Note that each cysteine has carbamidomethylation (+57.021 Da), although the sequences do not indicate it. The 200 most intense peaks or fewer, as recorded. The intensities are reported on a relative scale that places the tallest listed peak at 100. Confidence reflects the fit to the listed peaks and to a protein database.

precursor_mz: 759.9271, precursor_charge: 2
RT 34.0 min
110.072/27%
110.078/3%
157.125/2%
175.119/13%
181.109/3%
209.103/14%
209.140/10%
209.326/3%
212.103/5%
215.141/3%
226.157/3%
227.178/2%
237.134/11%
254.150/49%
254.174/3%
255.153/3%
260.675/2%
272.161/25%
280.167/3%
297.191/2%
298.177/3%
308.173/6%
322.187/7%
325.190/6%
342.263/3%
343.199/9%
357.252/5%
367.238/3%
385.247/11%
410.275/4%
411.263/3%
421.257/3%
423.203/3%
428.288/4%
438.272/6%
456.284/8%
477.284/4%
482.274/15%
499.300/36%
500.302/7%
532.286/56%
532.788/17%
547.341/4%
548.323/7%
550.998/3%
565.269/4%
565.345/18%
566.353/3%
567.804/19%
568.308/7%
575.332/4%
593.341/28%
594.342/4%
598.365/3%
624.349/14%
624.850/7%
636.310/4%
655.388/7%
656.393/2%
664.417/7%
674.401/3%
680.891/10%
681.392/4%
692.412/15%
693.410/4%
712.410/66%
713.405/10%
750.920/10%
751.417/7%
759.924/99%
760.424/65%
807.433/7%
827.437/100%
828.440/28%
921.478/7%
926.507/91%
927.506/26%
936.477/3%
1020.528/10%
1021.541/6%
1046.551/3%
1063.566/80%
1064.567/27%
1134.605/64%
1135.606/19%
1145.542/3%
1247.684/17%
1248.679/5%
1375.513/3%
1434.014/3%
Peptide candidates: {"GTILAHVDGGVPNLR": 0.99}
Monoisotopic mass: 1517.8314 Da; Error: +5.4 ppm; Share of listed intensity explained: 92%; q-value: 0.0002; Protein match: Glucose-6-phosphate isomerase (pgi, B0MH85); Protein positions: 368-382; Protein's organism: Anaerostipes caccae
Peaks accounted for: 110.072 [immonium H]; 175.119 [y(1)]; 181.109 [AH-CO internal]; 209.103 [AH internal]; 209.140 [HV-CO internal]; 212.103 [PN internal]; 215.141 [TI internal]; 227.178 [IL internal]; 237.134 [HV internal]; 254.150 [b(3)-H2O]; 255.153 [b(3)-H2O 13C]; 272.161 [b(3)]; 308.173 [AHV internal]; 322.187 [LAH internal]; 325.190 [PNL internal]; 357.252 [a(4)]; 367.238 [b(4)-H2O]; 385.247 [b(4)]; 421.257 [LAHV internal]; 428.288 [a(5)]; 438.272 [b(5)-H2O]; 456.284 [b(5)]; 482.274 [y(4)-NH3]; 499.300 [y(4)]; 500.302 [y(4) 13C]; 532.286 [y(10) 2+]; 532.788 [y(10) 2+ 13C]; 565.345 [a(6)]; 566.353 [a(6) 13C]; 567.804 [y(11) 2+]; 568.308 [y(11) 2+ 13C]; 575.332 [b(6)-H2O]; 593.341 [b(6)]; 594.342 [b(6) 13C]; 598.365 [y(5)]; 624.349 [y(12) 2+]; 624.850 [y(12) 2+ 13C]; 655.388 [y(6)]; 656.393 [y(6) 13C]; 664.417 [a(7)]; 674.401 [b(7)-H2O]; 680.891 [y(13) 2+]; 681.392 [y(13) 2+ 13C]; 692.412 [b(7)]; 693.410 [b(7) 13C]; 712.410 [y(7)]; 750.920 [p-H2O 2+]; 751.417 [p-H2O 2+ 13C]; 759.924 [p 2+]; 760.424 [p 2+ 13C]; 807.433 [b(8)]; 827.437 [y(8)]; 828.440 [y(8) 13C]; 921.478 [b(10)]; 926.507 [y(9)]; 927.506 [y(9) 13C]; 1063.566 [y(10)]; 1064.567 [y(10) 13C]; 1134.605 [y(11)]; 1135.606 [y(11) 13C]; 1247.684 [y(12)]; 1248.679 [y(12) 13C]

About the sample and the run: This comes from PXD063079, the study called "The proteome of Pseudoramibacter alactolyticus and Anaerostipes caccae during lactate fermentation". Species in the dataset: Anaerostipes caccae and Pseudoramibacter alactolyticus. Conditions of this sample: material: cells; time: mid-exponential phase. The sample was digested using trypsin. Spectra from Q Exactive, fragmentation method HCD.